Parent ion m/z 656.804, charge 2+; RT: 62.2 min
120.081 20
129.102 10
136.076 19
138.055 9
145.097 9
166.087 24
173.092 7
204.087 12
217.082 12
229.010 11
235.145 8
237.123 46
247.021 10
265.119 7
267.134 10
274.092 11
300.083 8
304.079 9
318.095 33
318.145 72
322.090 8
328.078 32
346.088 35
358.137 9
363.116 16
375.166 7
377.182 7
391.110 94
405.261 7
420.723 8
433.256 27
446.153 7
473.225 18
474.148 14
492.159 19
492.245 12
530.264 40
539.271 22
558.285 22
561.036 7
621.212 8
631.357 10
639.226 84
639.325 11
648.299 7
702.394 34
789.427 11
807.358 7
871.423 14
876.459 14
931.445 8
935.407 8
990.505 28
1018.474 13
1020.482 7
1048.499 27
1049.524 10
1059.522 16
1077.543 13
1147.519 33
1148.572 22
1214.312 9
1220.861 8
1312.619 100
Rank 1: TYLERHMSEF
Est. probability: 0.99
Molecular formula: C58H85N15O18S | Explained intensity: 17% | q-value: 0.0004 | From protein: Proteasome subunit alpha type-1 (PSMA1, P25786) | Protein positions: 170-179 | Protein's organism: Homo sapiens | Order not fixed by the main ion series: T1-Y2, E4-M7
Assigned peaks: {"120.081": "immonium F", "136.076": "immonium Y", "166.087": "y1+", "237.123": "a2+", "265.119": "b2+", "648.299": "precursor-NH3++", "931.445": "b7+", "935.407": "y7+", "1018.474": "b8+", "1048.499": "y8+", "1147.519": "b9+"}

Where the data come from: Organism of origin: Homo sapiens. The sample: material: primary tumor tissue (sigmoid colon); clinical group: colon adenocarcinoma; extract: HLA class I peptides (W6/32 immunoprecipitation). No protease was added before measurement. The mass spectrometer was Orbitrap Ascend.